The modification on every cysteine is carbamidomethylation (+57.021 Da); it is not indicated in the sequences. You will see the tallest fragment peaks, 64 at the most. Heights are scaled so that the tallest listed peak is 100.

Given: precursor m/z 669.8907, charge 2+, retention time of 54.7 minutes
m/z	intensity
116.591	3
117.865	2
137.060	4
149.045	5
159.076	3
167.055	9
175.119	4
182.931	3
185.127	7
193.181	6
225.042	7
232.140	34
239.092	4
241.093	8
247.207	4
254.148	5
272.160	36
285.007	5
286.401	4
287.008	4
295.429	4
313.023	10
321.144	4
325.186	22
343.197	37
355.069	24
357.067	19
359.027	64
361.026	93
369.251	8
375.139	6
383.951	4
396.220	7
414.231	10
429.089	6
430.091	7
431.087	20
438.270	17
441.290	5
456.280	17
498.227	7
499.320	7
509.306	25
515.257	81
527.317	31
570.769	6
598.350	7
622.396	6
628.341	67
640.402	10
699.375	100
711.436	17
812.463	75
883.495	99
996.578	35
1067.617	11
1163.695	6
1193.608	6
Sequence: SALALALALPADGR (secure)
Modified residues: none; Molecular formula: C59H103N17O18; Matched intensity: 67%; Backbone bonds with an ion: 10 of 13; Taxon: Homo sapiens; Neutral mass: 1337.767 Da; Order not shown by the fragments: S1-A2, P10-D12
Matched peaks: 699.38 (y7+) | 883.50 (y9+) | 515.26 (y5+) | 812.46 (y8+) | 628.34 (y6+) | 343.20 (b4+) | 272.16 (b3+) | 996.58 (y10+) | 232.14 (y2+) | 527.32 (b6+) | 509.31 (b6-H2O+) | 325.19 (b4-H2O+) | 456.28 (b5+) | 438.27 (b5-H2O+) | 711.44 (b8+) | 1067.62 (y11+) | 640.40 (b7+) | 369.25 (internal-ALAL) | 498.23 (y5-NH3+) | 185.13 (internal-AL) | 499.32 (a6+) | 622.40 (b7-H2O+) | 254.15 (b3-H2O+) | 175.12 (y1+) | 159.08 (b2+)

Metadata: Source species: Homo sapiens. Fragmentation type: HCD.